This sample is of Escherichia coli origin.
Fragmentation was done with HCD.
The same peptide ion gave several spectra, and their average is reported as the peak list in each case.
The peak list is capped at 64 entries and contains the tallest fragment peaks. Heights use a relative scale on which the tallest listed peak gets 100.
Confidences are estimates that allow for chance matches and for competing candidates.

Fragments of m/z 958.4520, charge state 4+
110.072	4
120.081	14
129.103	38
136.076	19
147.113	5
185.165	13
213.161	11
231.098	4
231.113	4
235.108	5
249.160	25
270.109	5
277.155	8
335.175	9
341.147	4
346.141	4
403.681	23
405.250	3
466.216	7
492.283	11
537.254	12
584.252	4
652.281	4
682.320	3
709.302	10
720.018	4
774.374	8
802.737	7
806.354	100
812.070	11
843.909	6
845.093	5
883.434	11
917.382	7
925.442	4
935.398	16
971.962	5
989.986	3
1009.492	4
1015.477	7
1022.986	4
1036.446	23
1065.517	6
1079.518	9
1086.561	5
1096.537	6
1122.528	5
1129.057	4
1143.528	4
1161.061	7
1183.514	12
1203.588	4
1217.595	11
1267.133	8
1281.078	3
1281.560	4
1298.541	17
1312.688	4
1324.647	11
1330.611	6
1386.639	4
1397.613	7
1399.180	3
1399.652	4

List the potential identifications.
YLKSPERPDFC[Carbamidomethyl]VGHYKVDEIVDFTEPGDAMGMK - very strong, 99%

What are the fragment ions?
ion	m/z
y8	806.35
y1-H2O	129.10
a2	249.16
y10	1036.45
y8^2	403.68
Imm-Y	136.08
y12	1298.54
y9	935.40
Imm-F	120.08
int. IV-CO	185.17
y5	537.25
y11	1183.51
b22^3	883.43
int. IV	213.16
b20^2	1217.60
b22^2	1324.65
b4	492.28
b20^3	812.07
y7	709.30
y3	335.18
b2	277.16
b21^2	1267.13
b19^3	774.37
y13	1397.61
y9-H2O	917.38
b19^2	1161.06
y4	466.22
b14^2	843.91
b18^2	1096.54
b21^3	845.09
b9	1086.56
int. PGD	270.11
y1	147.11
b29^3	1122.53
b15^2	925.44
int. PGDA	341.15
int. TE	231.10
Imm-H	110.07
y6	652.28
b3	405.25

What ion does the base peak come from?
The ion at m/z 806.354 is y8, corresponding to the last 8 residues (PGDAMGMK), charge 1+.

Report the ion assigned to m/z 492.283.
The peak at m/z 492.283 is b4: the first 4 residues (YLKS), charge 1+.